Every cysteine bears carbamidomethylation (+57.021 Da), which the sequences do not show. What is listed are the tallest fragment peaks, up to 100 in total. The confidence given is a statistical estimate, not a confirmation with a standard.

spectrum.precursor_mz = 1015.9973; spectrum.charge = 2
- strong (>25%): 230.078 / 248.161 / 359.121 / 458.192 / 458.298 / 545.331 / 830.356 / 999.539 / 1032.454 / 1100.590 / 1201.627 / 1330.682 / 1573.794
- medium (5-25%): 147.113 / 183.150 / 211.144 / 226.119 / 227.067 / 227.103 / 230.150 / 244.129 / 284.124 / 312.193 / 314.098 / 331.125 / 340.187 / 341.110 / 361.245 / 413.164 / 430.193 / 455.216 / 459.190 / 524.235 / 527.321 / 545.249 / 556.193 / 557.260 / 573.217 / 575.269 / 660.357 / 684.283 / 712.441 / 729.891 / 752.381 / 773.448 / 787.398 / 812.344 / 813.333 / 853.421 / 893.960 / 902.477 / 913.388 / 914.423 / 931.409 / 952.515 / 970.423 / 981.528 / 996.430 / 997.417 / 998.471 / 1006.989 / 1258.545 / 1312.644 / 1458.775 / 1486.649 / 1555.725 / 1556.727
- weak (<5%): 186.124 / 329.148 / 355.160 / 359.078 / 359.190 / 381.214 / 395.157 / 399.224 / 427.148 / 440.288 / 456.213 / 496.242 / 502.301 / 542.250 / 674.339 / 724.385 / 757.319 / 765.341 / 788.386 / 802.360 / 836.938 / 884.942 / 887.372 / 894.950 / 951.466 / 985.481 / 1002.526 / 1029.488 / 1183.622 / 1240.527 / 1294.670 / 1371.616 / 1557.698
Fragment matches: y1 (147.113); y2 (248.161); y3 (361.245); y4 (458.298); y5 (545.331); y6 (660.357); y7 (773.448); y8 (902.477); y9 (999.539); y10 (1100.590); y11 (1201.627); y12 (1330.682); y13 (1458.775); y13^2 (729.891); y14 (1573.794); y14^2 (787.398); y15^2 (836.938); y16^2 (893.960); y17^2 (951.466); b3 (359.121); b4 (458.192); b5 (573.217); b7 (830.356); b8 (931.409); b9 (1032.454); b11 (1258.545); b12 (1371.616); b13 (1486.649); y2-H2O (230.150); y4-H2O (440.288); y5-H2O (527.321); y9-H2O (981.528); y11-H2O (1183.622); y16-H2O^2 (884.942); b2-H2O (227.067); b3-H2O (341.110); b5-NH3 (556.193); b6-NH3 (684.283); b7-H2O (812.344); b7-NH3 (813.333); b8-H2O (913.388); b11-H2O (1240.527); a3 (331.125); a4 (430.193); a7 (802.360); precursor-H2O^2 (1006.989); internal PI-CO (183.150); internal PI (211.144); internal PE (227.103); internal DN (230.078); internal DK (244.129); internal PIT (312.193); internal DNV (329.148); internal PEI (340.187); internal SPIT (399.224); internal PEID (455.216); internal PEIDS (542.250)
Proposed peptide: [Acetyl]-SDNVDKETTPEIDSPITK
Estimated confidence: 0.90
Mods: acetylation on the N-terminus; Monoisotopic mass: 2029.9692 Da; Precursor error: +5.4 ppm; Intensity explained: 79%; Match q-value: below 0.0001; Protein: Peroxisomal membrane protein PMP47B (FUG_LOCUS431666, A0A2H3FIY9); Organism: Gibberella zeae; Stretches of unproven order: none

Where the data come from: organism=Fusarium graminearum. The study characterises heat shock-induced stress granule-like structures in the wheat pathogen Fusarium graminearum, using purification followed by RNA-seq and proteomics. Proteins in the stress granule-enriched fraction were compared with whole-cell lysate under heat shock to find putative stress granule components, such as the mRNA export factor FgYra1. Sample conditions: extract: stress granule-enriched fraction. Proteolysis was carried out with trypsin. Measured on Q Exactive.